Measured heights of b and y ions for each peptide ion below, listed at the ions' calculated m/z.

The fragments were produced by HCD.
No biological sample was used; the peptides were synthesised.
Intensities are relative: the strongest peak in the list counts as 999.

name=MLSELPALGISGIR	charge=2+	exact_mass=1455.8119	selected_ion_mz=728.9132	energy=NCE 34
# Mass Intensity annotation
175.1190 260 y1
245.1318 110 b2
288.2030 272 y2
332.1638 76 b3
432.2565 28 y4
442.2716 31 y9²⁺
461.2065 60 b4
602.3621 64 y6
715.4461 83 y7
786.4832 27 y8
883.5359 999 y9
996.6201 98 y10
1125.6626 48 y11
1212.6947 143 y12

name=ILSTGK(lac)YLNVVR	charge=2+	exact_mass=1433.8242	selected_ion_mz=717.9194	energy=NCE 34
# Mass Intensity annotation
175.1190 354 y1
227.1754 224 b2
274.1874 69 y2
314.2074 81 b3
373.2558 45 y3
415.2551 53 b4
487.2987 165 y4
600.3828 195 y5
763.4461 520 y6
963.5622 130 y7
1020.5837 381 y8
1121.6313 290 y9
1208.6633 999 y10
1321.7474 68 y11

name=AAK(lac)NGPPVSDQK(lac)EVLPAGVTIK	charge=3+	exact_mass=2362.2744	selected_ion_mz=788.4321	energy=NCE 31
# Mass Intensity annotation
143.0815 27 b2
147.1128 204 y1
260.1969 39 y2
306.1610 27 b6²⁺
343.1976 521 b3
354.6874 19 b7²⁺
361.2445 204 y3
399.7578 14 y8²⁺
404.2216 18 b8²⁺
457.2405 115 b4
460.3130 15 y4
514.2620 269 b5
517.3344 80 y5
588.3715 46 y6
611.3148 18 b6
613.8714 10 y11²⁺
669.3384 143 b12²⁺
685.4243 999 y7
733.8597 11 b13²⁺
778.9301 71 y14²⁺
798.5084 402 y8
807.4359 120 b8
839.9360 15 b15²⁺
876.9907 20 y16²⁺
894.4680 8 b9
897.5768 255 y9
925.5171 67 y17²⁺
954.0278 4 y18²⁺
1009.4949 54 b10
1026.6194 285 y10
1052.5497 21 b20²⁺
1137.5535 20 b11
1226.7355 81 y11
1565.7805 5 b14

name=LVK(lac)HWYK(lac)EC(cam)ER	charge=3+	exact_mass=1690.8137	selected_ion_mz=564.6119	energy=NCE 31
# Mass Intensity annotation
175.1190 999 y1
213.1598 270 b2
232.5997 16 y3²⁺
275.6710 48 b4²⁺
304.1616 230 y2
368.7107 46 b5²⁺
413.2758 127 b3
550.3004 40 b7²⁺
550.3348 226 b4
571.7504 7 y7²⁺
736.4141 100 b5
899.4774 200 b6
1099.5935 12 b7
1142.4935 4 y7

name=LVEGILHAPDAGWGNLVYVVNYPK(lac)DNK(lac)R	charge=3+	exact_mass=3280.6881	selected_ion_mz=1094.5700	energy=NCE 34
# Mass Intensity annotation
175.1190 80 y1
213.1598 99 b2
342.2024 22 b3
375.2350 42 y2
399.2238 72 b4
451.2405 136 y6²⁺
489.2780 346 y3
512.3079 53 b5
532.7722 50 y7²⁺
604.3049 90 y4
625.3920 29 b6
680.3564 21 b13²⁺
708.8671 81 b14²⁺
762.4509 99 b7
765.8886 164 b15²⁺
804.4210 99 y5
822.4307 263 b16²⁺
833.4880 200 b8
901.4738 999 y6
1045.5676 68 b10
1064.5371 335 y7
1116.6047 59 b11
1173.6262 150 b12
1178.5801 584 y8
1260.6295 40 y21²⁺
1277.6484 386 y9
1359.7056 91 b13
1376.7168 188 y10
1416.7271 38 b14
1530.7699 124 b15
1539.7802 343 y11
1638.8486 59 y12
1643.8540 43 b16
1742.9225 57 b17

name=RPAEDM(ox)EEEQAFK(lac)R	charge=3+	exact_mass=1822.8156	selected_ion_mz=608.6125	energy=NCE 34
# Mass Intensity annotation
175.1190 363 y1
227.6241 6 b4²⁺
254.1611 113 b2
261.6554 71 y3²⁺
285.1375 45 b5²⁺
297.1739 29 y4²⁺
325.1983 103 b3
358.6552 131 b6²⁺
361.2032 14 y5²⁺
375.2350 325 y2
423.1765 111 b7²⁺
454.2408 230 b4
487.6978 141 b8²⁺
522.3035 773 y3
552.2191 72 b9²⁺
569.2678 726 b5
593.3406 999 y4
616.2484 28 b10²⁺
651.7670 31 b11²⁺
716.3032 482 b6
721.3992 724 y5
725.3012 9 b12²⁺
845.3458 518 b7
850.4418 625 y6
974.3884 336 b8
979.4843 165 y7
1103.4310 194 b9
1108.5270 58 y8
1231.4895 29 b10
1302.5266 19 b11

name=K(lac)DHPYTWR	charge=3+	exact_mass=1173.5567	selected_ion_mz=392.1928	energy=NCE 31
# Mass Intensity annotation
175.1190 273 y1
227.1082 132 b3²⁺
231.6266 7 y3²⁺
275.6346 5 b4²⁺
316.1503 113 b2
361.1983 289 y2
361.6847 783 y5²⁺
407.6901 2 b6²⁺
430.2141 99 y6²⁺
453.2092 541 b3
462.2459 999 y3
487.7276 174 y7²⁺
500.7298 16 b7²⁺
550.2620 71 b4
625.3093 659 y4
713.3253 37 b5
722.3621 756 y5
814.3730 12 b6
859.4210 57 y6
974.4479 26 y7

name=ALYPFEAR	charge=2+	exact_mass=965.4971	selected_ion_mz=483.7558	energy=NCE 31
# Mass Intensity annotation
175.1190 98 y1
185.1284 260 b2
246.1561 164 y2
261.6372 12 y4²⁺
310.1635 375 y5²⁺
348.1918 14 b3
375.1987 65 y3
391.6952 115 y6²⁺
448.2372 1 y7²⁺
522.2671 179 y4
619.3198 999 y5
721.3555 5 b6
782.3832 234 y6
792.3926 4 b7
895.4672 2 y7